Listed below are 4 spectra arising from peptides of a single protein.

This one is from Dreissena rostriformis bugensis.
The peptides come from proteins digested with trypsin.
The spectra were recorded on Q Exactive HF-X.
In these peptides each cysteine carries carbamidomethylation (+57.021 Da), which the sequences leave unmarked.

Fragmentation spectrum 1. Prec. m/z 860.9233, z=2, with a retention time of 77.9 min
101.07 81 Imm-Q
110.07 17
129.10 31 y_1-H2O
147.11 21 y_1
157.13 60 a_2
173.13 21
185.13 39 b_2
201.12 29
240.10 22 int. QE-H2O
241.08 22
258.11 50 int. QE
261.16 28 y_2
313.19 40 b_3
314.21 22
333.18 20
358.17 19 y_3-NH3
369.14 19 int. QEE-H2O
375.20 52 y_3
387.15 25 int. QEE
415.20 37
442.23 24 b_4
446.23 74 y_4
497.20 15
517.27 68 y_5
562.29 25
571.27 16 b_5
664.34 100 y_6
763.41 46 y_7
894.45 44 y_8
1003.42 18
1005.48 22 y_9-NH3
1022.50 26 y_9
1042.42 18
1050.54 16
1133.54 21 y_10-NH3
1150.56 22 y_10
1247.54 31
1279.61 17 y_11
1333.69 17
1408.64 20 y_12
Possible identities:
  ALQEEQQMVFAANNK	0.99

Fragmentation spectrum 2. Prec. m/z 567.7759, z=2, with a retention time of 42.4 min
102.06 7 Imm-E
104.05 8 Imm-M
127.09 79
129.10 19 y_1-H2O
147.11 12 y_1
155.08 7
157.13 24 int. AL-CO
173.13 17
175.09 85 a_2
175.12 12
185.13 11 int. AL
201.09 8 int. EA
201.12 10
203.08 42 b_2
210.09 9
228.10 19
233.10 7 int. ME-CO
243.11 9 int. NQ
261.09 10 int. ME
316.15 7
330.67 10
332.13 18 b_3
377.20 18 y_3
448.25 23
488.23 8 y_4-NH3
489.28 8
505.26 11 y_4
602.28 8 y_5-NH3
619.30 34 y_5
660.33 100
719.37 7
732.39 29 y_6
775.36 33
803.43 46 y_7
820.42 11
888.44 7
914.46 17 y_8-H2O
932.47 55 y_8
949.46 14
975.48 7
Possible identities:
  AMEALNQTEK	0.99

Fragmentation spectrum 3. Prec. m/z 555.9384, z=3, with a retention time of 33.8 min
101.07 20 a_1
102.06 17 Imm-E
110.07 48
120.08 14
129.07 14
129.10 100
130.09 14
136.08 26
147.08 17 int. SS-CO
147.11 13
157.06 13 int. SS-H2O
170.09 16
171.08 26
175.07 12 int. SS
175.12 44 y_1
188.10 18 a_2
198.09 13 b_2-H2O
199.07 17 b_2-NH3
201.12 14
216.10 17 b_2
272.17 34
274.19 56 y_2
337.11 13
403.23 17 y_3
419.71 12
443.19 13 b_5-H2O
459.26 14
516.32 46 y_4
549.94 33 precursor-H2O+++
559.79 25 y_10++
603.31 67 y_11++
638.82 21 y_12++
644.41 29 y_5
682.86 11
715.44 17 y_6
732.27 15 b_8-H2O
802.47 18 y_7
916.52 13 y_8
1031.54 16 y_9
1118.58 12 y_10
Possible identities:
  QSSSASSDNSAKLEVR	0.99

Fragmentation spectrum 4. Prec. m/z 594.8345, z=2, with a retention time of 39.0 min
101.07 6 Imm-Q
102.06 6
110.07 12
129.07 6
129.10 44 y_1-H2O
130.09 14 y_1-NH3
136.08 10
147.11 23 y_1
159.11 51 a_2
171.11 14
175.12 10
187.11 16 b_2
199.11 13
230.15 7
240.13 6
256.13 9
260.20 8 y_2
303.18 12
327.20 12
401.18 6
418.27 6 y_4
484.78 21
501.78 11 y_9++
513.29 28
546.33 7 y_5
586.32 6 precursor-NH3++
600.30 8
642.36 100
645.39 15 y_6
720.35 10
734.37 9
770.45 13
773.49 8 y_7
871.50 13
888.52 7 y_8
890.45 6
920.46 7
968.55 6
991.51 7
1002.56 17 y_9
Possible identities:
  SVNDKVQSAIK	0.99

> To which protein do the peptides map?
Uncharacterized protein (DPMN_088340, A0A9D4QX75, Dreissena polymorpha).

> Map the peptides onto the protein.
ALQEEQQMVFAANNK (246-260), AMEALNQTEK (611-620), SVNDKVQSAIK (621-631), QSSSASSDNSAKLEVR (687-702).

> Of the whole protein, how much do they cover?
52/955 residues (5%).